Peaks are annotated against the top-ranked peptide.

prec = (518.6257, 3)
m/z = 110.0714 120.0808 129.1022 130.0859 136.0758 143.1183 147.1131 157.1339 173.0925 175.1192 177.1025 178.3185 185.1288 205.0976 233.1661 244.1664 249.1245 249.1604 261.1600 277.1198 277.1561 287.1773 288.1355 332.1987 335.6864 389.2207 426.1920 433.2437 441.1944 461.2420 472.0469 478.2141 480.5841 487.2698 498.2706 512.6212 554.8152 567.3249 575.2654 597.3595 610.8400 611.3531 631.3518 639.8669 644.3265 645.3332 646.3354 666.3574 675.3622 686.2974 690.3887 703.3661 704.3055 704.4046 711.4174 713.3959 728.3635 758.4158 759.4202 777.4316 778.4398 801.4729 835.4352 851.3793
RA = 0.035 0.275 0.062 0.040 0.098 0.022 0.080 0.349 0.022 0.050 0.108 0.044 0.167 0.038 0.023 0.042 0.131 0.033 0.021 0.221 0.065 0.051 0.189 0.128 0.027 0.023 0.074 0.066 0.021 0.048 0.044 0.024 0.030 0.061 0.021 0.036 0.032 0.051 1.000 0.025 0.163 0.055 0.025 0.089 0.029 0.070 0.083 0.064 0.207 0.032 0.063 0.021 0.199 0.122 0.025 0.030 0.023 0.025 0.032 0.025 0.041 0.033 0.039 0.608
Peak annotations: y1 +K (147.1131); b5(2+) (335.6864); b8(2+) +PVE (498.2706); b9(2+) +L (554.8152); b10(2+) +L (611.3531); b11(2+) +G (639.8669); y1-H2O (129.1022); y1-NH3 (130.0859); y12-H2O(2+) (690.3887); b4-NH3(2+) (249.1245); b11-NH3(2+) (631.3518); precursor-H2O(3+) (512.6212)
Best hit: RDIERPVELLGEK
Conf.: probable, 90%
Alternative assignments: none
Monoisotopic mass: 1552.8573 Da
Error: -1.3 ppm

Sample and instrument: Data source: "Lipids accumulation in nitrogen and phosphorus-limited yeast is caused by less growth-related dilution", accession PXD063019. Species listed for the study: Yarrowia lipolytica and Rhodotorula toruloides. Recorded for this sample: strain: IFO0880; material: cells; method: label-free data-dependent acquisition, Orbitrap Fusion Lumos. The protease used was trypsin. Fragmentation was carried out by HCD.